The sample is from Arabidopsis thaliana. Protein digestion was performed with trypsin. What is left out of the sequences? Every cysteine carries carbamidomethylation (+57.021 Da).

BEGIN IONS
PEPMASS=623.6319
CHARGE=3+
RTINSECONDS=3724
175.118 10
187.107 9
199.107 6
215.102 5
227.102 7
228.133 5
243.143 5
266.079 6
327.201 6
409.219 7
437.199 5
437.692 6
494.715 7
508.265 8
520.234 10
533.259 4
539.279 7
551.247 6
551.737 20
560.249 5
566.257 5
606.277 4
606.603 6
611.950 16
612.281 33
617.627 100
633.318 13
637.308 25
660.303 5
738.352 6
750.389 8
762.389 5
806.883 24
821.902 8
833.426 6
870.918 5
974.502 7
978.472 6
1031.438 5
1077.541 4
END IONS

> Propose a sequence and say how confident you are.
QQHRPEDNNIEFWR (confidence 0.99)

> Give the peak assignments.
- 175.118: y(1)
- 508.265: y(3)
- 637.308: y(4)
- 750.389: y(5)
- 978.472: y(7)
- 660.303: y(10)(2+)
- 738.352: y(11)(2+)
- 806.883: y(12)(2+)
- 870.918: y(13)(2+)
- 560.249: b(9)(2+)
- 533.259: b(4)-17
- 437.199: b(7)-18(2+)
- 437.692: b(7)-17(2+)
- 494.715: b(8)-17(2+)
- 551.247: b(9)-18(2+)
- 551.737: b(9)-17(2+)
- 617.627: precursor-18(3+)
- 199.107: internal PE-28
- 227.102: internal PE
- 228.133: internal NI

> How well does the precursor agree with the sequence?
The calculated m/z is 623.6311, so the error is +1.3 ppm.

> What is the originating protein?
Transcriptional corepressor SEUSS (SEU, Q8W234), residues 317 to 330 (not unique: other genes encoding it, 4).

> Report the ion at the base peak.
m/z 617.627 is precursor-18(3+): the whole peptide after loss of water.

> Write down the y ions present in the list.
y1, y3, y4, y5, y7, y10, y11, y12 and y13.